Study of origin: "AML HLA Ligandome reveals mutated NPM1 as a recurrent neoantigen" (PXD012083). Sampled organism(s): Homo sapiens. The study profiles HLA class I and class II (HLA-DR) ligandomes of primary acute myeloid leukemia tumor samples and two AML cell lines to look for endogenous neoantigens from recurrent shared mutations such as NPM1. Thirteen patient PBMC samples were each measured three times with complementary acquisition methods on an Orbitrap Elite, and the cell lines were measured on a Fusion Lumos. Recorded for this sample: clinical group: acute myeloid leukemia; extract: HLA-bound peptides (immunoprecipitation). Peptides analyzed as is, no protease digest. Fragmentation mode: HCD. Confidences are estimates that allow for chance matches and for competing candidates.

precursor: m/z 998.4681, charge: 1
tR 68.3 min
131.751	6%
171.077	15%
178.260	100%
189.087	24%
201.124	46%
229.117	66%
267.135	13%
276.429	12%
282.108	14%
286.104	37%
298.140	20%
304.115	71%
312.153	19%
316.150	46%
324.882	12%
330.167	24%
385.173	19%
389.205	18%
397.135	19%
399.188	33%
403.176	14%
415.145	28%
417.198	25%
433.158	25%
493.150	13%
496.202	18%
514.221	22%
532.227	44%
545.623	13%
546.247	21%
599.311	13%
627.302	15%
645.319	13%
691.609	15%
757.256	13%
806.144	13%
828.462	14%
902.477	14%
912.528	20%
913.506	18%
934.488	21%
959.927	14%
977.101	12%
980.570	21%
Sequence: VETSDLSTF
Probability: 0.99
Elemental formula: C43H67N9O18 | Precursor mass error: +0.4 ppm | Intensity explained: 49% | Backbone bonds with an ion: 6 of 8 | Protein: Nck-associated protein 1-like (NCKAP1L, P55160) | Species: Homo sapiens | Neutral mass: 997.461 Da
Labelled peaks:
267.14: y2
229.12: b2
330.17: b3
417.20: b4
532.23: b5
645.32: b6
399.19: b4-H2O
514.22: b5-H2O
627.30: b6-H2O
201.12: a2
389.21: a4
286.10: int. TSD-H2O
298.14: int. SDL-H2O
304.12: int. TSD
316.15: int. SDL
433.16: int. ETSD